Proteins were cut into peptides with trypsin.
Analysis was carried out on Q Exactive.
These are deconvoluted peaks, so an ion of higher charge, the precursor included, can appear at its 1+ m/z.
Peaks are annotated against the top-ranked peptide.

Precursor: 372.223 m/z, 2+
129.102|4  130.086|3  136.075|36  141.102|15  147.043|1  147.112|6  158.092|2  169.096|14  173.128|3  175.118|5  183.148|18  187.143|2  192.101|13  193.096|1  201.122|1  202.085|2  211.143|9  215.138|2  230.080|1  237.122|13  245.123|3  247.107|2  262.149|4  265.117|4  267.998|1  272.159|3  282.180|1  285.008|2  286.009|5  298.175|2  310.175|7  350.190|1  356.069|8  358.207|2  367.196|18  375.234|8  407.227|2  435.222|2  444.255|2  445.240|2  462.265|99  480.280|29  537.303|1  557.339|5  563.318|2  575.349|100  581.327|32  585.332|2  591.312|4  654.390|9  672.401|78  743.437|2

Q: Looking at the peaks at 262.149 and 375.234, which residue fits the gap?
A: For a gap of 113.085, the match is leucine or isoleucine (L/I), with residue mass 113.084.

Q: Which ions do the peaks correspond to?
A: 175.118 is y1 +R, 262.149 is y2 +S, 375.234 is y3 +L, 462.265 is y4 +S, 575.349 is y5 +L, 672.401 is y6 +P, 169.096 is b2 +AP, 282.180 is b3 +L, 158.092 is y1-NH3, 245.123 is y2-NH3, 358.207 is y3-NH3, 444.255 is y4-H2O, 445.240 is y4-NH3, 557.339 is y5-H2O, 654.390 is y6-H2O, 141.102 is a2, 743.437 is precursor, 173.128 is internal-LS-CO, 183.148 is internal-PL-CO, 201.122 is internal-LS, 211.143 is internal-PL, 298.175 is internal-PLS

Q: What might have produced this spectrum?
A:
1. APLSLSR: confident